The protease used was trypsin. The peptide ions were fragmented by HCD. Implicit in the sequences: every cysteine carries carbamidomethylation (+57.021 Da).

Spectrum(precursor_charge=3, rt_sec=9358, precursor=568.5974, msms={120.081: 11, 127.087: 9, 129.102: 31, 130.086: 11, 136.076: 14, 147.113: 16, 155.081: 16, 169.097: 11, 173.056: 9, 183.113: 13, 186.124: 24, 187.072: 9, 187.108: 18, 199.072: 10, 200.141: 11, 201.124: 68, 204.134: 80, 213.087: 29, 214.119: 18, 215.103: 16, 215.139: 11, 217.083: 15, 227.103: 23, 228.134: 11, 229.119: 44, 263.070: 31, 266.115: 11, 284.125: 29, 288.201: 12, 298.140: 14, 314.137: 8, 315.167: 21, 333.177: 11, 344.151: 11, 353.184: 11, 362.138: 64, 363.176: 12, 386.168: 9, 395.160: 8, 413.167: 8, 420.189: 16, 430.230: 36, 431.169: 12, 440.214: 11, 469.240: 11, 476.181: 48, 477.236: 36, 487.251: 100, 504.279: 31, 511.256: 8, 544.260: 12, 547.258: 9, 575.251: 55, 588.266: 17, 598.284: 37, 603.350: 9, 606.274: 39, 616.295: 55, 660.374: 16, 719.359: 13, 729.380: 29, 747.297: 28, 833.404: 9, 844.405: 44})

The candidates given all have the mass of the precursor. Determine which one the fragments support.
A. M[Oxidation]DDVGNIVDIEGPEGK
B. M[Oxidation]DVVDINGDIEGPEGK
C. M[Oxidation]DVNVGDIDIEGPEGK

Which one? C, M[Oxidation]DVNVGDIDIEGPEGK.

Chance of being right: 0.99
Fragment matches: 147.113 [y1], 204.134 [y2], 333.177 [y3], 430.230 [y4], 487.251 [y5], 616.295 [y6], 729.380 [y7], 844.405 [y8], 263.070 [b2], 362.138 [b3], 476.181 [b4], 575.251 [b5], 747.297 [b7], 129.102 [y1-H2O], 130.086 [y1-NH3], 186.124 [y2-H2O], 187.108 [y2-NH3], 315.167 [y3-H2O], 469.240 [y5-H2O], 598.284 [y6-H2O], 199.072 [b2-CH4SO], 298.140 [b3-CH4SO], 547.258 [a5], 127.087 [int GP-CO], 155.081 [int GP], 173.056 [int GD], 187.072 [int EG], 201.124 [int DI-CO], 214.119 [int VN], 215.103 [int DV], 227.103 [int PE], 229.119 [int DI], 266.115 [int EGP-H2O], 284.125 [int EGP], 386.168 [int NVGD], 413.167 [int EGPE]